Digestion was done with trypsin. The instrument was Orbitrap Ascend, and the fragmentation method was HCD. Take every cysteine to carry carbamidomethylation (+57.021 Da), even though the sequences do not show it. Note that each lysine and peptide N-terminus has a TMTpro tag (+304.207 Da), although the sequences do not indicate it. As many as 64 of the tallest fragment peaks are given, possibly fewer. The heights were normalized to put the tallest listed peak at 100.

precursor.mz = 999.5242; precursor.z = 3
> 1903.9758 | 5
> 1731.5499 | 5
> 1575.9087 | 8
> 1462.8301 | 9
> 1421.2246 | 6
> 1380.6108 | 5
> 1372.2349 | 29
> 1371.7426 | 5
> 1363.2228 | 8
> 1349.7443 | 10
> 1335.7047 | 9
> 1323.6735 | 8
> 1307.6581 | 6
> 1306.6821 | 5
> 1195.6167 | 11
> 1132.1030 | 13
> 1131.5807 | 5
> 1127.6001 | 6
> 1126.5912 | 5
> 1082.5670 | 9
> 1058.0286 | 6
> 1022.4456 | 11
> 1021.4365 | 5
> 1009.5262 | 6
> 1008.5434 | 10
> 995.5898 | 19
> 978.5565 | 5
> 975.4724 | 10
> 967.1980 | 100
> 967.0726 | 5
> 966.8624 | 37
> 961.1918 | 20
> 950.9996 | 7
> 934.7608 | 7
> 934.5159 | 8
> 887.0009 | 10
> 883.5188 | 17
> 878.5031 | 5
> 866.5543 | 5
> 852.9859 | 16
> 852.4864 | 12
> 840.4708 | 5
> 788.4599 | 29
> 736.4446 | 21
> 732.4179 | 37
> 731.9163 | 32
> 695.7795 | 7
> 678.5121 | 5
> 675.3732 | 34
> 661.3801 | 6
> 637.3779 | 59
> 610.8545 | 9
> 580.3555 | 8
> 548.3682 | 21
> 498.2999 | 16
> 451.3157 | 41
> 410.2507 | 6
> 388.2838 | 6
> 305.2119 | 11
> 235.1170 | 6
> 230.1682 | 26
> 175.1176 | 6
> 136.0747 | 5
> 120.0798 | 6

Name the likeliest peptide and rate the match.
KEEPQELLQS[Phospho]QDFVGEK
Assignment confidence: very high, 99%

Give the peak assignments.
immonium F = 120.0798; intact tag = 305.2119; y1 = 451.3157; b3^2 = 498.2999; y2 = 580.3555; b5^2 = 610.8545; y3 = 637.3779; b6^2 = 675.3732; b7^2 = 731.9163; b7^2 iso1 = 732.4179; y4 = 736.4446; b8^2 = 788.4599; b9^2 = 852.4864; b9^2 iso1 = 852.9859; b2 = 866.5543; y5 = 883.5188; b10-H3PO4^2 = 887.0009; p-H3PO4^3 = 966.8624; p-H3PO4^3 iso1 = 967.1980; b3 = 995.5898; b12-H3PO4^2 = 1008.5434; y7 = 1126.5912; y7 iso1 = 1127.6001; y8-H3PO4 = 1195.6167; y9-H3PO4 = 1323.6735; b6 = 1349.7443; b7 = 1462.8301; b8 = 1575.9087; y14-H3PO4 = 1903.9758

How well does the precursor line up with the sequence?
Theoretical m/z 999.5314; mass error -7.3 ppm.

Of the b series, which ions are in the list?
b2, b3, b5, b6, b7, b8 and b9.

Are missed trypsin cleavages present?
1, located after K1.

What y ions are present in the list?
y1, y2, y3, y4, y5 and y7.